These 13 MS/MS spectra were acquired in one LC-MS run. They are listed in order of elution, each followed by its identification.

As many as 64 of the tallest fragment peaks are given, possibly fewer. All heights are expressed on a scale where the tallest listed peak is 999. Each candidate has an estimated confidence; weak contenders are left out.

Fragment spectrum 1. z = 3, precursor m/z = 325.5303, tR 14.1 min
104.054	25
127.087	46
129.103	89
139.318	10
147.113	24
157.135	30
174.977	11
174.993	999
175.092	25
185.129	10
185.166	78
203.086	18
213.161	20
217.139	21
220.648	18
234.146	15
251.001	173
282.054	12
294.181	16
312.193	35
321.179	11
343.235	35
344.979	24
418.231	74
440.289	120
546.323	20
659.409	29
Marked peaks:
147.113,y1 +K
234.146,y2 +S
321.179,y3 +S
418.231,y4 +P
546.323,y5 +K
659.409,y6 +L
185.129,b2 +LA
129.103,y1-H2O
157.135,a2
104.054,imm. M
Putative peptide: LAMLKPSSK, high, 90%
Calculated mass: 973.5630 Da
Stretches of unproven order: L1-A2

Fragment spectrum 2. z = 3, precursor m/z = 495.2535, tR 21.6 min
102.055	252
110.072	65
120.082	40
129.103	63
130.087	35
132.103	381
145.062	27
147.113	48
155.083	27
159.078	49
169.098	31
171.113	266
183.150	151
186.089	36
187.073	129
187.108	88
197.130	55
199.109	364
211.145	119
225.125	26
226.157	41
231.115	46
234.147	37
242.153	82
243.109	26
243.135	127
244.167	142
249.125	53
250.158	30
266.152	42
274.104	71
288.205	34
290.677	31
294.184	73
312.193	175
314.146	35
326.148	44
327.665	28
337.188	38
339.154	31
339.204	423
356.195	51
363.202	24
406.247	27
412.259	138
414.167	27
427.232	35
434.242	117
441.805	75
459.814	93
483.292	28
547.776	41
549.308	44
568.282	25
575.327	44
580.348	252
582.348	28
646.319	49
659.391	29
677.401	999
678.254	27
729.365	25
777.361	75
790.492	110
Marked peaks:
147.113,y1 +K
234.147,y2 +S
575.327,y5 +PLM
547.776,y10²⁺
129.103,y1-H2O
130.087,y1-NH3
102.055,a1
249.125,a2
110.072,imm. H
120.082,imm. F
Putative peptide: EFLGTHSHPLMSK, high, 85%; something unlisted, very low, 15%
Calculated mass: 1482.7289 Da
Stretches of unproven order: E1-L3, G4-H8, P9-M11

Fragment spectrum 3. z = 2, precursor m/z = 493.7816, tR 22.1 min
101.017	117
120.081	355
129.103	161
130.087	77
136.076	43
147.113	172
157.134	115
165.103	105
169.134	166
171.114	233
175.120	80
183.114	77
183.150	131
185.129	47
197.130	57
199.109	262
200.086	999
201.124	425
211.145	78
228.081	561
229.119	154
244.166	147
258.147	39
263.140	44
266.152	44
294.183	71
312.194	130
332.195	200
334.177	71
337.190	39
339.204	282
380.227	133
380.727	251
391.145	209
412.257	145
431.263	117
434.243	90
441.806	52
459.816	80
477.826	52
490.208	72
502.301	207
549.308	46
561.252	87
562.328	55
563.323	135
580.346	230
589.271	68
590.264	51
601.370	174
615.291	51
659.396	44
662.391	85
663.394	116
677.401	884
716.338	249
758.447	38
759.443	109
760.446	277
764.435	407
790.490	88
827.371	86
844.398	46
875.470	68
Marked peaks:
147.113,y1 +K
562.328,y5
758.447,y7 +PV
229.119,b2 +ID
129.103,y1-H2O
130.087,y1-NH3
201.124,a2
Putative peptide: IDPVNSTLK, high, 90%
Calculated mass: 985.5444 Da
Stretches of unproven order: I1-D2, P3-V4, N5-L8

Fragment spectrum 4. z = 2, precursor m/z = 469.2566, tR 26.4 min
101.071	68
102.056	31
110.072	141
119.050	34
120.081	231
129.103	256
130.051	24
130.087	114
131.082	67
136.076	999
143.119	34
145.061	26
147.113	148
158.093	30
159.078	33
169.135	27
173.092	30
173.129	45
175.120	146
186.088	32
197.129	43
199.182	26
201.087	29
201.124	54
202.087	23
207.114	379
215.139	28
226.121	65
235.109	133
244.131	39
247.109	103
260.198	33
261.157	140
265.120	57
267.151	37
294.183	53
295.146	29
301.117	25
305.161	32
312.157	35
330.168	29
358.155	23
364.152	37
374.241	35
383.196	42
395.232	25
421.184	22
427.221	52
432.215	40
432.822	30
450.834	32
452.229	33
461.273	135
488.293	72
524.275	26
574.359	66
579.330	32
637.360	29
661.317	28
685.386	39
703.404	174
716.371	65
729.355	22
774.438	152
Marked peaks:
147.113,y1 +K
261.157,y2 +N
374.241,y3 +L
461.273,y4 +S
574.359,y5 +I
703.404,y6 +E
774.438,y7 +A
235.109,b2 +YA
364.152,b3 +E
129.103,y1-H2O
130.087,y1-NH3
244.131,y2-NH3
685.386,y6-H2O
207.114,a2
173.092,int. AE-CO
173.129,int. IS-CO
201.087,int. AE
201.124,int. IS
312.157,int. EIS-H2O
330.168,int. EIS
102.056,imm. E
136.076,imm. Y
Putative peptide: YAEISLNK, very high, 99%
Calculated mass: 936.4916 Da
Stretches of unproven order: none

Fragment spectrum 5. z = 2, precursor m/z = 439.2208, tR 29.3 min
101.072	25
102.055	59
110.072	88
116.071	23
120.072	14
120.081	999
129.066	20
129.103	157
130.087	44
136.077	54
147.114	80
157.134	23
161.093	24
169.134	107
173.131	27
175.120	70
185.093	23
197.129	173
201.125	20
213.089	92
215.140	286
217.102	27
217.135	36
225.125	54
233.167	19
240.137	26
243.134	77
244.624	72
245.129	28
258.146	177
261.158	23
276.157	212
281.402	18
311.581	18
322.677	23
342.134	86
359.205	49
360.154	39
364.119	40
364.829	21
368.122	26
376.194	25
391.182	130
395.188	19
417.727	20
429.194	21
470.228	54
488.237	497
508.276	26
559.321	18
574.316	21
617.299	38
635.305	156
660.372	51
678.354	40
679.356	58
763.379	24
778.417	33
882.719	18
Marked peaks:
147.114,y1 +K
276.157,y2 +E
391.182,y3 +D
488.237,y4 +P
244.624,y4²⁺
635.305,y5 +F
243.134,b2 +EL
129.103,y1-H2O
130.087,y1-NH3
258.146,y2-H2O
470.228,y4-H2O
617.299,y5-H2O
225.125,b2-H2O
102.055,a1
215.140,a2
185.093,int. PD-CO
213.089,int. PD
217.135,int. FP-CO
245.129,int. FP
342.134,int. PDE
120.081,imm. F
Putative peptide: ELFPDEK, very high, 99%
Calculated mass: 876.4229 Da
Stretches of unproven order: E1-L2

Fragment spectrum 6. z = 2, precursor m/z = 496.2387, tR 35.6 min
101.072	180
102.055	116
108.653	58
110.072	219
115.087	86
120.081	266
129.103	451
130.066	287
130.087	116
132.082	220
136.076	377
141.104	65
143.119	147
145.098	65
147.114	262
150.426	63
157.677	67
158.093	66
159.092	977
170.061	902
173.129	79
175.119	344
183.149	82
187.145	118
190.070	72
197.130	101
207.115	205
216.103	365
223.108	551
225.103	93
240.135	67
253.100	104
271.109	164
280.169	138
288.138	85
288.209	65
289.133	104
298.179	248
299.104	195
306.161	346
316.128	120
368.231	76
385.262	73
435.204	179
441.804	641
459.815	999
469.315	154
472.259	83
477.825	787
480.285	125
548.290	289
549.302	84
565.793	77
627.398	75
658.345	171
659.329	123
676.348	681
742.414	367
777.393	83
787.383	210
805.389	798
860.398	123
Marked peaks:
175.119,y1 +R
306.161,y2 +M
435.204,y3 +E
548.290,y4 +I
676.348,y5 +Q
805.389,y6 +E
316.128,b2 +WE
158.093,y1-NH3
289.133,y2-NH3
787.383,y6-H2O
288.138,a2
101.072,imm. Q
102.055,imm. E
159.092,imm. W
Putative peptide: WEQIEMR, very high, 99%
Calculated mass: 990.4593 Da
Stretches of unproven order: none

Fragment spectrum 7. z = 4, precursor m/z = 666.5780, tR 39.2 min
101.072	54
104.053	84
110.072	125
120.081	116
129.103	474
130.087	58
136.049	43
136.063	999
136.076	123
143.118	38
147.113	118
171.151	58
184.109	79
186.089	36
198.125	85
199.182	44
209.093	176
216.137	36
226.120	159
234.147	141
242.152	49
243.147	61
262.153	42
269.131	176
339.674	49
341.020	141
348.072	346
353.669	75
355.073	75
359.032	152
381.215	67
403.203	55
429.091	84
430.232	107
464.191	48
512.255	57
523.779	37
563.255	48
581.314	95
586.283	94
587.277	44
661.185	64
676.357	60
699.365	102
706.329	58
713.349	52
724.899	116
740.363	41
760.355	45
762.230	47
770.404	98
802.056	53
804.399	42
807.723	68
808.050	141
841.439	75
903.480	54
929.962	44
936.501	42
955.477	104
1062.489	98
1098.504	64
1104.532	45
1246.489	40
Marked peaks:
147.113,y1 +K
234.147,y2 +S
381.215,y3 +F
512.255,y4 +M
740.363,y6 +DI
929.962,y15²⁺
807.723,y20³⁺
243.147,b2 +NK
706.329,b6
353.669,b6²⁺
403.203,b7²⁺ +V
523.779,b9²⁺ +LQ
129.103,y1-H2O
130.087,y1-NH3
216.137,y2-H2O
226.120,b2-NH3
464.191,int. PNDH
101.072,imm. Q
104.053,imm. M
110.072,imm. H
120.081,imm. F
136.076,imm. Y
808.050,y20³⁺ M+1
Putative peptide: NKPNDHVLQVYEKDNEDIMFSK, high, 90%
Calculated mass: 2662.2697 Da
Stretches of unproven order: N1-K2, P3-H6, L8-Q9, V10-E16, D17-I18

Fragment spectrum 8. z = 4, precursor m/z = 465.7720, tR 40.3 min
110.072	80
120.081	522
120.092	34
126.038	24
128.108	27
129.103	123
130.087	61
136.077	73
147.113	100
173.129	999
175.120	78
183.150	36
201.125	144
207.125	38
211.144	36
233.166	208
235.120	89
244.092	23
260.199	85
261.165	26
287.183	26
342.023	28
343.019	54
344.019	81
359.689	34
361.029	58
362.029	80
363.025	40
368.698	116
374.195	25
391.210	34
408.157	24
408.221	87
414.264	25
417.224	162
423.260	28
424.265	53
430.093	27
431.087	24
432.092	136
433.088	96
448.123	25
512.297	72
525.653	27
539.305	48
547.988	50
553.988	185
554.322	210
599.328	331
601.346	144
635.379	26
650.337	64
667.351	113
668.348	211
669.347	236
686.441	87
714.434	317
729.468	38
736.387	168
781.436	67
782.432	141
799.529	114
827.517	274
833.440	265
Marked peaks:
175.120,y1 +R
512.297,y4 +SHI
599.328,y5 +S
736.387,y6 +H
368.698,y6²⁺
833.440,y7 +P
417.224,y7²⁺
635.379,y11²⁺
553.988,y14³⁺ +SFR
201.125,b2 +SL
359.689,y6-H2O²⁺
408.221,y7-H2O²⁺
173.129,a2
183.150,int. PL-CO
207.125,int. PH-CO
211.144,int. PL
235.120,int. PH
391.210,int. SFR
110.072,imm. H
120.081,imm. F
554.322,y14³⁺ M+1
Putative peptide: SLSFRPLILPHSSHIR, high, 90%
Calculated mass: 1859.0530 Da
Stretches of unproven order: S1-L2, S3-R5, P6-L9, S13-I15

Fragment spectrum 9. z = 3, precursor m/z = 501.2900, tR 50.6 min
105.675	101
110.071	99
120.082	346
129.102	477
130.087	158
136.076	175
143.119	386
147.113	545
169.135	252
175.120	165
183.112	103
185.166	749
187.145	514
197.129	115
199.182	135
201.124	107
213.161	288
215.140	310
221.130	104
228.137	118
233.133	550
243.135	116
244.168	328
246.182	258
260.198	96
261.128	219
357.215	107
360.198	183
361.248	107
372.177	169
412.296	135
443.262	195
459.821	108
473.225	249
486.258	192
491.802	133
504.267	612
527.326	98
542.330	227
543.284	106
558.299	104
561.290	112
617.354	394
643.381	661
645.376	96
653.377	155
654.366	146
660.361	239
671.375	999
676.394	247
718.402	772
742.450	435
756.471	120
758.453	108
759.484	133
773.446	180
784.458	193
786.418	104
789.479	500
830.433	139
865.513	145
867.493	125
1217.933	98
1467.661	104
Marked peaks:
147.113,y1 +K
246.182,y2 +V
504.267,y4 +EE
617.354,y5 +I
718.402,y6 +T
412.296,b4
527.326,b5 +D
671.375,b7 +SG
784.458,b8 +I
443.262,b9²⁺ +T
129.102,y1-H2O
130.087,y1-NH3
357.215,y3-H2O
486.258,y4-H2O
867.493,b9-H2O
643.381,a7
372.177,int. IEE
473.225,int. TIEE
Putative peptide: KGLLDSGITIEEVK, very high, 99%
Calculated mass: 1500.8399 Da
Stretches of unproven order: K1-L4, S6-G7

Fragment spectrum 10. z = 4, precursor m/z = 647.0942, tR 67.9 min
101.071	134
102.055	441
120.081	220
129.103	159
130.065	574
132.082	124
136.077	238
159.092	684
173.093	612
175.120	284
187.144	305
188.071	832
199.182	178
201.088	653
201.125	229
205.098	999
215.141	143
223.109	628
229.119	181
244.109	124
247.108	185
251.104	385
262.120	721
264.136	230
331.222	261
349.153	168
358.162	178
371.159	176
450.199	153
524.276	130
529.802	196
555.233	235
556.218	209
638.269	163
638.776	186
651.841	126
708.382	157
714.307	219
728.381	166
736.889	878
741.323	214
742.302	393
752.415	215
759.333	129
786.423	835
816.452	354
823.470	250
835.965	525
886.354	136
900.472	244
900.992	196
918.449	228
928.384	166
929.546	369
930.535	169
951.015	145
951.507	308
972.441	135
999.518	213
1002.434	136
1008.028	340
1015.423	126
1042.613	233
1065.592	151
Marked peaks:
175.120,y1 +R
331.222,y2 +R
529.802,y8²⁺
651.841,y10²⁺ +ED
708.382,y11²⁺ +I
736.889,y12²⁺ +G
786.423,y13²⁺ +V
835.965,y14²⁺ +V
900.472,y15²⁺ +E
951.015,y16²⁺ +T
1008.028,y17²⁺ +N
201.088,b2 +AE
728.381,y12-NH3²⁺
999.518,y17-NH3²⁺
173.093,a2
358.162,int. IED
102.055,imm. E
Putative peptide: AELSGLNTEVVGIEDIEKLEDRR, very high, 99%
Calculated mass: 2584.3344 Da
Stretches of unproven order: A1-E2, L3-L6, E14-D15, I16-D21

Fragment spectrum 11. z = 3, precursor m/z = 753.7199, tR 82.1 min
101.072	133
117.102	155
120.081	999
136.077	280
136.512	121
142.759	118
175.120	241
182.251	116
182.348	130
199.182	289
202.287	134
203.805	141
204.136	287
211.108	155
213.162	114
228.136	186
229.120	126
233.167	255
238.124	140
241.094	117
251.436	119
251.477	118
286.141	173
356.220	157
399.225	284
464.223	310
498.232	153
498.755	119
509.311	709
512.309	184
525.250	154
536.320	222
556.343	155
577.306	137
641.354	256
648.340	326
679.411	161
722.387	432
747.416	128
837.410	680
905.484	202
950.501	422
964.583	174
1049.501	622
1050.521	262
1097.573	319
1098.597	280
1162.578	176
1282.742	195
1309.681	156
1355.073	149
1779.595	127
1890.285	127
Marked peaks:
175.120,y1 +R
536.320,y4 +FLT
722.387,y6 +GE
837.410,y7 +D
950.501,y8 +I
1097.573,y9 +F
1049.501,b10
525.250,b10²⁺
1162.578,b11 +I
648.340,y5-NH3
241.094,b3-H2O
286.141,int. IDG
120.081,imm. F
Putative peptide: GNSPHLTNLDIFIDGEFLTR, high, 90%
Calculated mass: 2258.1331 Da
Stretches of unproven order: G1-D10, G15-E16, F17-T19

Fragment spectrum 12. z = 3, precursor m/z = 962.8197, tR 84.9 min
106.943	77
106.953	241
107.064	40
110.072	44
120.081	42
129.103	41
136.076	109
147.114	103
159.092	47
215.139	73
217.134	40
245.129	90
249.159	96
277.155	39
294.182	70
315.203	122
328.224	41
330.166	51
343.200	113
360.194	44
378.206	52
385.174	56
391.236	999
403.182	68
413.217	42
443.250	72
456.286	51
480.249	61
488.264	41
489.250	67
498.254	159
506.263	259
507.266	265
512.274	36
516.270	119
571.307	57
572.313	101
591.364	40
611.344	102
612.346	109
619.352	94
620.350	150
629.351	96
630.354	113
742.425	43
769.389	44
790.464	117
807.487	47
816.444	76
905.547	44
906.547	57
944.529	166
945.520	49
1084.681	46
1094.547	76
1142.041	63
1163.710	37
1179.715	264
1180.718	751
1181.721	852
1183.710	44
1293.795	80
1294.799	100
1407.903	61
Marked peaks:
147.114,y1 +K
413.217,y3 +HE
769.389,y6 +LNE
1094.547,y9 +PLD
1142.041,y20²⁺
277.155,b2 +YL
378.206,b3 +T
129.103,y1-H2O
360.194,b3-H2O
249.159,a2
110.072,imm. H
120.081,imm. F
136.076,imm. Y
Putative peptide: YLTLLNGEVGSFFHDVPLDLNEHEK, high, 90%
Calculated mass: 2885.4236 Da
Stretches of unproven order: Y1-L2, N6-V16, P17-D19, L20-E22, H23-E24

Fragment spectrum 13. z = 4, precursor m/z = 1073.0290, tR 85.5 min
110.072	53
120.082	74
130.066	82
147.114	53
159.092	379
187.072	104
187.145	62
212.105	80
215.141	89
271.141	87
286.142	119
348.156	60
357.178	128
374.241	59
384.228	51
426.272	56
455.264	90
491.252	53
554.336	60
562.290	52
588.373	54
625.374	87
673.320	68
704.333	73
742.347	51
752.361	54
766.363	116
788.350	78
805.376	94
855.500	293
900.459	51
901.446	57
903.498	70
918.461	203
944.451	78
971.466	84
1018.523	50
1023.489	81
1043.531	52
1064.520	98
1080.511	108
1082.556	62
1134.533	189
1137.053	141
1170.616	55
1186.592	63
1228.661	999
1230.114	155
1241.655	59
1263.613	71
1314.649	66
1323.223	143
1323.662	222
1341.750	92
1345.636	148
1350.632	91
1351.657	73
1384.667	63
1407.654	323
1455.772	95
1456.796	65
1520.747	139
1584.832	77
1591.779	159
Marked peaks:
147.114,y1 +K
187.145,y3²⁺ +LL
855.500,y8
1170.616,y11 +AED
1241.655,y12 +A
1080.511,y20²⁺
1137.053,y21²⁺ +L
1186.592,y22²⁺ +V
1230.114,y23²⁺ +S
187.072,b2 +DA
286.142,b3 +V
357.178,b4 +A
971.466,b9
1134.533,b10 +Y
1345.636,b12 +PN
673.320,b12²⁺
766.363,b13²⁺ +W
1082.556,y10-NH3
1314.649,y24-NH3²⁺
1520.747,y27-H2O²⁺
426.272,int. QALL
110.072,imm. H
159.092,imm. W
Putative peptide: DAVALEDKEYPNWLWSVLDSDHVVEHAAEDPEGQALLK, high, 90%
Calculated mass: 4288.0600 Da
Stretches of unproven order: D1-A2, L5-E9, P11-N12, L14-W15, D19-H26, A28-D30, P31-A35

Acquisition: Sample from Saccharomyces cerevisiae. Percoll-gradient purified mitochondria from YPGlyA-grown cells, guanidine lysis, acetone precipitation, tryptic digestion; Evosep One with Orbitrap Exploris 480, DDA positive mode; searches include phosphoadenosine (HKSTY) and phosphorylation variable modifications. Conditions of this sample: material: mitochondria; genotype: wild type; method: Orbitrap Exploris 480, DDA positive mode. Protein cleavage by trypsin. Fragmentation was done with HCD.